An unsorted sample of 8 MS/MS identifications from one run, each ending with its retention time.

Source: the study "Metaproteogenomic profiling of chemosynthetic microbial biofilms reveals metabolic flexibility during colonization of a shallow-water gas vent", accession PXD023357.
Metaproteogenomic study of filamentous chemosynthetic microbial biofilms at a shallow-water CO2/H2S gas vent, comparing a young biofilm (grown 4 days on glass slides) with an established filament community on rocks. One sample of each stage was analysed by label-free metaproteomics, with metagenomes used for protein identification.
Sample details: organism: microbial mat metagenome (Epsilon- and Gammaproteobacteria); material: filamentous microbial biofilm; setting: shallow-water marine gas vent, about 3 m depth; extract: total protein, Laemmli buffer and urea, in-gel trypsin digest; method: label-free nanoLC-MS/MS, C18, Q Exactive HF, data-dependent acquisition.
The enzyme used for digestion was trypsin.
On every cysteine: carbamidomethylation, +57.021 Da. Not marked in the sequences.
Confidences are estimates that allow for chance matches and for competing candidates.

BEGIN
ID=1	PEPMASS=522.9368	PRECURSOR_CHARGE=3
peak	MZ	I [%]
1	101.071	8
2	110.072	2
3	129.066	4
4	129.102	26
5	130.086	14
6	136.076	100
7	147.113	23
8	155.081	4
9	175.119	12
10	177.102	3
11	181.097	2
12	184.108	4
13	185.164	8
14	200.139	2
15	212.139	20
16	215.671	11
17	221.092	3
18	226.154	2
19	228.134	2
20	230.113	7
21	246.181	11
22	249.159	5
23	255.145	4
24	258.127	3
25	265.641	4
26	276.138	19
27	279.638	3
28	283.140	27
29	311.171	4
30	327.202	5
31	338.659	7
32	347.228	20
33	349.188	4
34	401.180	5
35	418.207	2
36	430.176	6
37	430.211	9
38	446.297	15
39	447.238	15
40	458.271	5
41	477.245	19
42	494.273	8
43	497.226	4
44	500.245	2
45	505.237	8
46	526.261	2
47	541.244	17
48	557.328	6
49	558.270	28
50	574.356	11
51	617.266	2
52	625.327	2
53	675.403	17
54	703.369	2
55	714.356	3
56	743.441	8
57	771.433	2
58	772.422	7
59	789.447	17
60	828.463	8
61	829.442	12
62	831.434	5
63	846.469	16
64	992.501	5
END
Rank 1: KM(ox)PGQYGNTQVTVK [near certain, 99%]
Fragment annotation:
- y1, 147.113
- y2, 246.181
- y3, 347.228
- y4, 446.297
- y5, 574.356
- y6, 675.403
- y7, 789.447
- y8, 846.469
- b2, 276.138
- b4, 430.211
- b5, 558.270
- b5^2, 279.638
- b9^2, 497.226
- y1-H2O, 129.102
- y1-NH3, 130.086
- y5-NH3, 557.328
- y7-H2O, 771.433
- y7-NH3, 772.422
- y8-H2O, 828.463
- y8-NH3, 829.442
- y9-NH3, 992.501
- b2-CH4SO, 212.139
- b2-H2O, 258.127
- b5-CH4SO, 494.273
- b5-NH3, 541.244
- b7-CH4SO, 714.356
- int. PG, 155.081
- int. QV-CO, 200.139
- int. YG, 221.092
- int. QV, 228.134
- int. TQ, 230.113
- int. PGQ, 283.140
- int. GNTQ, 401.180
- int. M(ox)PGQ, 430.176
- int. PGQYGN, 617.266
- imm Q, 101.071
- imm Y, 136.076
RT: 45.8 min

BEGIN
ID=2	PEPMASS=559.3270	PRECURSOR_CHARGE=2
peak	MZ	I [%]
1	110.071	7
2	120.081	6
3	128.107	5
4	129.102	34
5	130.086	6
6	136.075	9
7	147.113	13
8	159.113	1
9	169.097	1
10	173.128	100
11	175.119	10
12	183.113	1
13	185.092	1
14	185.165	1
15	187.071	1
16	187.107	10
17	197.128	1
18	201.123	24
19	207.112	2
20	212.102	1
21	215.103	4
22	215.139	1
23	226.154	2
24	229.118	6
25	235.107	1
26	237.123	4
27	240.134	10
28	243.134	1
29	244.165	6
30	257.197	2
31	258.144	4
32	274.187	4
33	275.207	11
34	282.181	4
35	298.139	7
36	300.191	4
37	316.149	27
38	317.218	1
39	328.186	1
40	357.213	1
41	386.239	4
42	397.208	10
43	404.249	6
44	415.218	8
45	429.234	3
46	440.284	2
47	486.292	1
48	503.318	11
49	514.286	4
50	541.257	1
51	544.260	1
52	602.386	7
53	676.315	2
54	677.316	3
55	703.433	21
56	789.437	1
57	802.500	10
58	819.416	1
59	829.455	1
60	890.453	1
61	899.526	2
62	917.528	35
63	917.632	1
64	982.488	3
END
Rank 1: SIDVTVVEKK [near certain, 99%]
Fragment annotation:
- y1, 147.113
- y2, 275.207
- y3, 404.249
- y4, 503.318
- y5, 602.386
- y6, 703.433
- y7, 802.500
- y8, 917.528
- b2, 201.123
- b3, 316.149
- b4, 415.218
- y1-H2O, 129.102
- y1-NH3, 130.086
- y2-H2O, 257.197
- y3-H2O, 386.239
- y4-NH3, 486.292
- b2-H2O, 183.113
- b3-H2O, 298.139
- b4-H2O, 397.208
- a2, 173.128
- int. DV-CO, 187.107
- int. DV, 215.103
- int. ID, 229.118
- int. EK-H2O, 240.134
- int. EK, 258.144
- int. VTV-H2O, 282.181
- int. VTV, 300.191
- int. IDV, 328.186
- int. VEK, 357.213
- int. IDVT, 429.234
RT: 60.0 min

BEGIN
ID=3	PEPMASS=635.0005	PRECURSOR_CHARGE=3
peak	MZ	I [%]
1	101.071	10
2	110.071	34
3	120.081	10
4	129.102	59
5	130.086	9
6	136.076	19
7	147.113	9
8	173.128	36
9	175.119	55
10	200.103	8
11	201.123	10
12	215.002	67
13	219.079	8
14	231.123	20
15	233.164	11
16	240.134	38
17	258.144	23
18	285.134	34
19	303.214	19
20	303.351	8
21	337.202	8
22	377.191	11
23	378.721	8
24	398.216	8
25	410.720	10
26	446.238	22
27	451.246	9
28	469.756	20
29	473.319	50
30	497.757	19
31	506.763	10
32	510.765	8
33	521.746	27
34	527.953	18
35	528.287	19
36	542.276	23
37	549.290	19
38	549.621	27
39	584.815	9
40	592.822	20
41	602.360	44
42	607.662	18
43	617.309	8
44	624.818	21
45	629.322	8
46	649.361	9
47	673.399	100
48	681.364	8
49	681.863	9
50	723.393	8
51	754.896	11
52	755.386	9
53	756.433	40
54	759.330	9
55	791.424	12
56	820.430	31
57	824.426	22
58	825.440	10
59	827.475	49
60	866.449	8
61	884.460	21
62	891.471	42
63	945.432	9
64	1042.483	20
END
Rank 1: EKHFITGAQAM(ox)AEAVKR [near certain, 99%]
Fragment annotation:
- y1, 175.119
- y2, 303.214
- y4, 473.319
- y5, 602.360
- y6, 673.399
- y6^2, 337.202
- y7, 820.430
- y7^2, 410.720
- y8, 891.471
- y8^2, 446.238
- y12^2, 624.818
- y13^2, 681.364
- y14^2, 754.896
- y15^3, 549.290
- b2, 258.144
- b4, 542.276
- b8, 884.460
- b9^2, 506.763
- y7-CH4SO, 756.433
- y7-CH4SO^2, 378.721
- y8-CH4SO, 827.475
- y12-CH4SO^2, 592.822
- y13-CH4SO^2, 649.361
- b2-H2O, 240.134
- b3-H2O, 377.191
- b8-H2O, 866.449
- b9-H2O^2, 497.757
- prec-NH3^3, 629.322
- int. AQ, 200.103
- int. AM(ox), 219.079
- int. HF, 285.134
- int. HFI, 398.216
- imm Q, 101.071
- imm H, 110.071
- imm F, 120.081
- y15^3 M+1, 549.621
- y13^2 M+1, 681.863
RT: 51.3 min

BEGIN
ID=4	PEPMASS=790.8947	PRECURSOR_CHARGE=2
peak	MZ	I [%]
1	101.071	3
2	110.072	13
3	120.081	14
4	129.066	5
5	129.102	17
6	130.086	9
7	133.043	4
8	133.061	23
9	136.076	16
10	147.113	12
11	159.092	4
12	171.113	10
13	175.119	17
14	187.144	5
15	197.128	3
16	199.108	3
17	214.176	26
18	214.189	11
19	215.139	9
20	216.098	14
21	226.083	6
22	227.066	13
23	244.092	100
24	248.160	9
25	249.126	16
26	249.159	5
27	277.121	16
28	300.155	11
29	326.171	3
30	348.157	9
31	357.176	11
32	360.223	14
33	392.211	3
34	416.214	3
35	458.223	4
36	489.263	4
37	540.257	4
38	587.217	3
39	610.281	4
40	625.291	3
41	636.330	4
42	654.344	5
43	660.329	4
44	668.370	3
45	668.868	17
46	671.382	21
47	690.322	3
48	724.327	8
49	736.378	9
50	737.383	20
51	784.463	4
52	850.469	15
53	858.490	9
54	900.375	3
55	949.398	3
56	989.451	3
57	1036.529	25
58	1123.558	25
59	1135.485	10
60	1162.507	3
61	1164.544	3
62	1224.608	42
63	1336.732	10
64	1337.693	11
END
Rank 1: DQITSGEITFEAAAK [near certain, 99%]
Fragment annotation:
- y1, 147.113
- y4, 360.223
- y5, 489.263
- y6, 636.330
- y7, 737.383
- y8, 850.469
- y10, 1036.529
- y11, 1123.558
- y12, 1224.608
- y13, 1337.693
- b2, 244.092
- b3, 357.176
- b4, 458.223
- y1-H2O, 129.102
- y1-NH3, 130.086
- b2-H2O, 226.083
- b2-NH3, 227.066
- a2, 216.098
- int. IT-CO, 187.144
- int. IT-H2O, 197.128
- int. IT, 215.139
- int. GEI, 300.155
- int. FEA, 348.157
- imm Q, 101.071
- imm F, 120.081
RT: 106.5 min

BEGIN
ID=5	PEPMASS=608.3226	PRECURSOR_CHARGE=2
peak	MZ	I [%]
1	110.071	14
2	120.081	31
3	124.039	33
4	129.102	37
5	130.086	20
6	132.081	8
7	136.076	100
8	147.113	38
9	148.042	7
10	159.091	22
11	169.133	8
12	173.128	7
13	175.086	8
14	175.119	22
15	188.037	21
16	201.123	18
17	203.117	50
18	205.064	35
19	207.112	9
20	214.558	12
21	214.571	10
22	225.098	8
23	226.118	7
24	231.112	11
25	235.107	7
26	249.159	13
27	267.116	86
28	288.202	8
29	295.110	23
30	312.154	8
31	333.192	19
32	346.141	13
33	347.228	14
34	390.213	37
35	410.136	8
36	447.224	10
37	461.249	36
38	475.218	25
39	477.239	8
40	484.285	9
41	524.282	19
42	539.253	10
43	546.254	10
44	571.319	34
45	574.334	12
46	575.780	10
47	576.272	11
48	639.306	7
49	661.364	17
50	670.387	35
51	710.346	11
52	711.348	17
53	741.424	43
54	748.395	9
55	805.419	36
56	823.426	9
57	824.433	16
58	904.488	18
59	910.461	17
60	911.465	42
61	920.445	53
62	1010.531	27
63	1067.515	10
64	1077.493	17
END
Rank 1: (pyro)-QSIYAVSHSLK [near certain, 99%]
Fragment annotation:
- y1, 147.113
- y3, 347.228
- y4, 484.285
- y5, 571.319
- y6, 670.387
- y7, 741.424
- y8, 904.488
- b3, 312.154
- b4, 475.218
- b5, 546.254
- y1-H2O, 129.102
- y1-NH3, 130.086
- a4, 447.224
- imm H, 110.071
- imm Y, 136.076
RT: 97.7 min

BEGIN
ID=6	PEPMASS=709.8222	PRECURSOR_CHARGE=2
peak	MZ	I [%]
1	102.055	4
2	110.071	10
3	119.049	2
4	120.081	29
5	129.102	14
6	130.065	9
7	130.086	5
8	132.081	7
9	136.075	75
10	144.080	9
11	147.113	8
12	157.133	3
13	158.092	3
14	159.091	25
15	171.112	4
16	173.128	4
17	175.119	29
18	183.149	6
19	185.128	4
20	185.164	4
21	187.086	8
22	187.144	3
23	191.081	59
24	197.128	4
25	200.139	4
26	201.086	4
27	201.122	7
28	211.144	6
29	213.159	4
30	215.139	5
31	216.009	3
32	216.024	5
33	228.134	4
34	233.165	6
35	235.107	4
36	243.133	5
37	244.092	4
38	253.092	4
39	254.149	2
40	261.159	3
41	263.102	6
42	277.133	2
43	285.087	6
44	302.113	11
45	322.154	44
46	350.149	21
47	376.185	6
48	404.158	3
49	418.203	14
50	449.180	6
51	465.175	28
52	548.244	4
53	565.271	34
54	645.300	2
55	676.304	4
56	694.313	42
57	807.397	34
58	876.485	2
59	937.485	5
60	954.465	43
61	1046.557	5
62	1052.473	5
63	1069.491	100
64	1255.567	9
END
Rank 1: YWDFLEFGADR [near certain, 99%]
Fragment annotation:
- y1, 175.119
- y4, 418.203
- y5, 565.271
- y6, 694.313
- y7, 807.397
- y8, 954.465
- y9, 1069.491
- y10, 1255.567
- b2, 350.149
- b3, 465.175
- y1-NH3, 158.092
- y5-NH3, 548.244
- y6-H2O, 676.304
- y9-NH3, 1052.473
- a2, 322.154
- int. LE-CO, 215.139
- int. FL-CO, 233.165
- int. DF-CO, 235.107
- int. LE, 243.133
- int. GAD, 244.092
- int. FL, 261.159
- int. DF, 263.102
- int. WD, 302.113
- int. DFL, 376.185
- int. WDF, 449.180
- imm E, 102.055
- imm F, 120.081
- imm Y, 136.075
- imm W, 159.091
RT: 146.9 min

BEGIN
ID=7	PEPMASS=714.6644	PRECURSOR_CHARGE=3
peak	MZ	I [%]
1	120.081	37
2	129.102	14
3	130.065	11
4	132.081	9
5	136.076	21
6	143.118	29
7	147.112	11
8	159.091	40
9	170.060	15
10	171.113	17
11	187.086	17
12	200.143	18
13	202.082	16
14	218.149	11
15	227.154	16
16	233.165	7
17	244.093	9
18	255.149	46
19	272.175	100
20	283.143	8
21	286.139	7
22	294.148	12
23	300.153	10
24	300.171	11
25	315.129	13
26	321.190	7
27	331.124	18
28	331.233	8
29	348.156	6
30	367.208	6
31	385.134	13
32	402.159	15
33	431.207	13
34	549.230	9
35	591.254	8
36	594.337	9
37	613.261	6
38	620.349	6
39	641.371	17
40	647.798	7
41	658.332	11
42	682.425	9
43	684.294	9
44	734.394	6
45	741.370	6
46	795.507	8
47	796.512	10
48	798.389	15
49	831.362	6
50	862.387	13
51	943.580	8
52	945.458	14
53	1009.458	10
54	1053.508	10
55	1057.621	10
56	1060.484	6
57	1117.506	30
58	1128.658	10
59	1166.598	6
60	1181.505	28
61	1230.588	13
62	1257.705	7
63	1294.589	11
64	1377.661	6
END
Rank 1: WISNEAFLGDFGM(ox)GGLHM(ox)K [near certain, 99%]
Fragment annotation:
- y1, 147.112
- y2, 294.148
- y3, 431.207
- y6, 658.332
- y8, 862.387
- y9, 1009.458
- y11, 1181.505
- y11^2, 591.254
- y12, 1294.589
- y12^2, 647.798
- b2, 300.171
- y1-H2O, 129.102
- y3-CH4SO, 367.208
- y6-CH4SO, 594.337
- y7-CH4SO, 741.370
- y8-CH4SO, 798.389
- y9-CH4SO, 945.458
- y10-CH4SO, 1060.484
- y11-CH4SO, 1117.506
- y12-CH4SO, 1230.588
- y13-CH4SO, 1377.661
- b5-NH3, 613.261
- b6-NH3, 684.294
- b7-NH3, 831.362
- a2, 272.175
- int. LGD, 286.139
- int. NEA, 315.129
- int. SNE, 331.124
- int. EAF, 348.156
- int. SNEA, 402.159
- imm F, 120.081
- imm W, 159.091
RT: 133.5 min

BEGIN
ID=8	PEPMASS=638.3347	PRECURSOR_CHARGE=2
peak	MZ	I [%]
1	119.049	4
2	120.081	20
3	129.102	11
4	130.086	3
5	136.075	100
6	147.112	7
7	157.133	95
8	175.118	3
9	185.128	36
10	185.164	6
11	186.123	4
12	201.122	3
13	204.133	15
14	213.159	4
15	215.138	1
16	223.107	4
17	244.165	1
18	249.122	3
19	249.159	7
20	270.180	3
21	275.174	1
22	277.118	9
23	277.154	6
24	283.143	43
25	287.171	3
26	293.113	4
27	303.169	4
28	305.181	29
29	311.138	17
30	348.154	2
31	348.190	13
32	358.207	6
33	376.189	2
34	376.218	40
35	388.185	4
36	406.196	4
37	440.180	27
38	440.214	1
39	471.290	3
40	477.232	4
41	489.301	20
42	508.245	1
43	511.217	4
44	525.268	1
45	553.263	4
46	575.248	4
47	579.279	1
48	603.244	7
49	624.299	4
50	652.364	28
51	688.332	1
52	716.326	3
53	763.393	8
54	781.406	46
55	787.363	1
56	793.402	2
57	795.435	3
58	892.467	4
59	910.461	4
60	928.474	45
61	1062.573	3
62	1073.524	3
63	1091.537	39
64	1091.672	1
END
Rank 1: AIYFEYIATGK [near certain, 99%]
Fragment annotation:
- y1, 147.112
- y2, 204.133
- y3, 305.181
- y4, 376.218
- y5, 489.301
- y6, 652.364
- y7, 781.406
- y8, 928.474
- y9, 1091.537
- b2, 185.128
- b3, 348.190
- b5, 624.299
- b6, 787.363
- y1-H2O, 129.102
- y1-NH3, 130.086
- y2-H2O, 186.123
- y3-H2O, 287.171
- y4-H2O, 358.207
- y5-H2O, 471.290
- y7-H2O, 763.393
- y8-H2O, 910.461
- y9-H2O, 1073.524
- a2, 157.133
- int. FE-CO, 249.122
- int. IY-CO, 249.159
- int. FE, 277.118
- int. IY, 277.154
- int. YF-CO, 283.143
- int. EY, 293.113
- int. YF, 311.138
- int. EYI-H2O, 388.185
- int. EYI, 406.196
- int. YFE, 440.180
- int. EYIA, 477.232
- int. IYFE, 553.263
- int. YFEY, 603.244
- imm F, 120.081
- imm Y, 136.075
RT: 128.2 min